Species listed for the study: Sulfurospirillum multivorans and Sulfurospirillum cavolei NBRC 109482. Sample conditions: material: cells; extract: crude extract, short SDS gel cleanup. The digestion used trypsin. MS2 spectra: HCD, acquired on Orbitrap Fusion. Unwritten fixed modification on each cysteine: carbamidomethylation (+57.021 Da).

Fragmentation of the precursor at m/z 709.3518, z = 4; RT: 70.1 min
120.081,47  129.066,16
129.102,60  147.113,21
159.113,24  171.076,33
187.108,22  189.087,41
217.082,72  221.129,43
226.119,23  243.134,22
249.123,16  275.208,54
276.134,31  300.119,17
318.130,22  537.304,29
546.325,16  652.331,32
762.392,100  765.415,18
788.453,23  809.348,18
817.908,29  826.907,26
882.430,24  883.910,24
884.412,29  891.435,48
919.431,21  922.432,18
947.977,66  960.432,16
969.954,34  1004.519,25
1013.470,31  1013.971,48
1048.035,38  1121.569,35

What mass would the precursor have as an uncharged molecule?
Applying (m/z − 1.00728) × 4 yields 2833.378 Da.

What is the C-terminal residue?
K, lysine.

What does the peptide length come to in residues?
23 residues long.

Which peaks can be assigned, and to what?
120.081 (imm(F)), 129.102 (y1-H2O), 147.113 (y1), 187.108 (y3-NH3++), 189.087 (a2), 217.082 (b2), 221.129 (int(TF-CO)), 226.119 (int(PQ)), 243.134 (int(IE)), 249.123 (int(TF)), 275.208 (y2), 276.134 (int(FQ)), 300.119 (b3-H2O), 318.130 (b3), 537.304 (y4), 652.331 (y5), 762.392 (y12++), 765.415 (y6), 809.348 (b7-H2O), 817.908 (y13-H2O++), 826.907 (y13++), 882.430 (y14-H2O++), 891.435 (y14++), 922.432 (b8-H2O), 947.977 (y15++), 1004.519 (y16++), 1048.035 (y17++), 1121.569 (y18++)

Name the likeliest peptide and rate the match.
{"TDTFQFSIIEEPQKEEFLDFDKK": "99%"}

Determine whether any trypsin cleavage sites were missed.
2, namely after K14 and K22.

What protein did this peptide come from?
D-alanine--D-alanine ligase (ddl, A0AA86DY36, Sulfurospirillum multivorans), residues 218 to 240.

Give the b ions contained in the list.
b2 and b3.

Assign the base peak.
m/z 762.392 = y12++; the last 12 residues (PQKEEFLDFDKK), charge 2+.